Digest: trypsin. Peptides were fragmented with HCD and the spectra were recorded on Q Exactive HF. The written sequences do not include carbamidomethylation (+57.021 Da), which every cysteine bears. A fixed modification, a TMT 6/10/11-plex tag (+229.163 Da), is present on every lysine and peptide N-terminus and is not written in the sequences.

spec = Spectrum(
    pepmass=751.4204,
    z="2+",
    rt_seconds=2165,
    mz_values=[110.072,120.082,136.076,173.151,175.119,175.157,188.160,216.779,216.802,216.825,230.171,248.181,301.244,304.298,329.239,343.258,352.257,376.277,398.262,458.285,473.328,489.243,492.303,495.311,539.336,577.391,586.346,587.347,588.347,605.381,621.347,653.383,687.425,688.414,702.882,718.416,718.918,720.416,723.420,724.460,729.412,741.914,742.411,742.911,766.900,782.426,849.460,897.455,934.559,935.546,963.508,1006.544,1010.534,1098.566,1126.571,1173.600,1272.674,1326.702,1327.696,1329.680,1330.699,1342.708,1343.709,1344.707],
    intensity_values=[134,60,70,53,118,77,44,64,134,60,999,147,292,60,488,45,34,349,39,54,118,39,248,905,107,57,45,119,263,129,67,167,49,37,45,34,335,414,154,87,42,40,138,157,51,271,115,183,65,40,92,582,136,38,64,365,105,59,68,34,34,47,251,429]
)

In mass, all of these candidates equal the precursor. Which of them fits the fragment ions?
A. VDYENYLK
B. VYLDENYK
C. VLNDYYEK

B = VYLDENYK. For the b and y ions, the match counts are 4 for A, 14 for B and 4 for C.

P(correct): 0.99
Identified fragments:
mz,ion
136.076,Y immonium
230.171,intact tag
301.244,a1
329.239,b1
376.277,y1
492.303,b2
539.336,y2
577.391,a3
605.381,b3
653.383,y3
720.416,b4
742.411,precursor-18^2+
742.911,precursor-17^2+
782.426,y4
849.460,b5
897.455,y5
963.508,b6
1010.534,y6
1098.566,a7
1126.571,b7
1173.600,y7